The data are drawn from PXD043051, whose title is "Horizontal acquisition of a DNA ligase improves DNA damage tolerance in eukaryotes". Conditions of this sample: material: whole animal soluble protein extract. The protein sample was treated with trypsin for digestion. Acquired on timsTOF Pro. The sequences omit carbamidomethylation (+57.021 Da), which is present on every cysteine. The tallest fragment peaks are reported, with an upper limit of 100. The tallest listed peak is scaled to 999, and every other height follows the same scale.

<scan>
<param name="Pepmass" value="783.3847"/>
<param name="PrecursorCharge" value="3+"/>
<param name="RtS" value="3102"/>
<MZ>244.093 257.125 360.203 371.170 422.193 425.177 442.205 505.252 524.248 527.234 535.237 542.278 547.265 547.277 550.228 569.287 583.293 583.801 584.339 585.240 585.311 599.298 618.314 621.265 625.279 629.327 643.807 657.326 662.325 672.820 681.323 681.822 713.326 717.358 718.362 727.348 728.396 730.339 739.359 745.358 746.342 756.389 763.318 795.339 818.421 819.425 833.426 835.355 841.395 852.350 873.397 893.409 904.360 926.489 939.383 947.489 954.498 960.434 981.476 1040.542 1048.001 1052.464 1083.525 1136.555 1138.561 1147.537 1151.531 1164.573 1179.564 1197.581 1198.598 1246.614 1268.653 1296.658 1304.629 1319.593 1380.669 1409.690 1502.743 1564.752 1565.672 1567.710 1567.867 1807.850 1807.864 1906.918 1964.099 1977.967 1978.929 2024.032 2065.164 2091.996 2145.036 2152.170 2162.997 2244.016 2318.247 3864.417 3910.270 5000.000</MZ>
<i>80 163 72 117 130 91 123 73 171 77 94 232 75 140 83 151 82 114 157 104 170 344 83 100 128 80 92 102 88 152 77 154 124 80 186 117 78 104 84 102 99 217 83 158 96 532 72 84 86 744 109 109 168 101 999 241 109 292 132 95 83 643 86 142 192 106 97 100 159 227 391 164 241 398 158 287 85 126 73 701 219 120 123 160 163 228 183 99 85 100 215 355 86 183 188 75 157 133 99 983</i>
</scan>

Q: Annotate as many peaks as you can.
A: y9 = 939.383; y8 = 852.350; y10 = 1052.464; b13 = 1296.658; y20 = 2091.996; b12++ = 599.298; a13 = 1268.653; y18 = 1906.918; b12 = 1197.581; b6-NH3 = 524.248; b3 = 257.125; y17 = 1807.850; b12-H2O = 1179.564; y7 = 795.339; b8 = 713.326; b5 = 442.205; b4 = 371.170; b10 = 954.498; y14-H2O++ = 745.358; y5 = 621.265; y19 = 1977.967; y11 = 1151.531; b5-NH3 = 425.177; y21-H2O = 2145.036; y4 = 550.228

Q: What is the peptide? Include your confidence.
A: NAANAVGDKINEVISGSSAECNK (prob. 90%)

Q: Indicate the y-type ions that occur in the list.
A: y4, y5, y7, y8, y9, y10, y11, y17, y18, y19 and y20.